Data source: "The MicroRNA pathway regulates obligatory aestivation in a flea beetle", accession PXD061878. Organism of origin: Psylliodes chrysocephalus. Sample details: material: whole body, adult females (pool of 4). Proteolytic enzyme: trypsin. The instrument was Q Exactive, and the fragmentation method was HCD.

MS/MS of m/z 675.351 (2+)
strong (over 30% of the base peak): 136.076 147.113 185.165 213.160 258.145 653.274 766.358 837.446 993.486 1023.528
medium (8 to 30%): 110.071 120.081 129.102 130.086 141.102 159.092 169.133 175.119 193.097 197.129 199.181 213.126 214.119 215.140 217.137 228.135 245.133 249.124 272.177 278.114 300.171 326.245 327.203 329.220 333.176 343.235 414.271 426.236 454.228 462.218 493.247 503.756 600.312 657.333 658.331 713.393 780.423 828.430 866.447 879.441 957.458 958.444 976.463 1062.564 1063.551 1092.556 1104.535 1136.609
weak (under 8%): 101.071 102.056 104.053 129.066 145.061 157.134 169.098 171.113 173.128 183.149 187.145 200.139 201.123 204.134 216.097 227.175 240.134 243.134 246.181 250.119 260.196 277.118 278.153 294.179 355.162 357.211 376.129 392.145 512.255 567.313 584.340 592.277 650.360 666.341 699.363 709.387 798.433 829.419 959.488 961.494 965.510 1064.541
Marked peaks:
147.113  y1 +K
278.153  y2 +M
493.247  y4 +SQ
653.274  y5 +C(+57.02)
766.358  y6 +L
879.441  y7 +L
993.486  y8 +N
1092.556  y9 +V
145.061  b2 +SG
258.145  b3 +L
357.211  b4 +V
584.340  b6 +NL
129.102  y1-H2O
130.086  y1-NH3
976.463  y8-NH3
240.134  b3-H2O
454.228  b5-NH3
567.313  b6-NH3
329.220  a4
666.341  precursor-H2O^2
327.203  int LVN
376.129  int C(+57.02)SQ
101.071  imm Q
104.053  imm M
Sequences that fit: {"SGLVNLLC(+57.02)SQMK": "99%"}
Organism: Psylliodes chrysocephalus | Observed mass: 1348.687 Da
Looks chimeric with: LVIWGANSYVVK [z=2] - b2 213.160, y2 246.181, b3 326.245, y6 709.387, y7 780.423, y8 837.446, y9 1023.528, y10 1136.609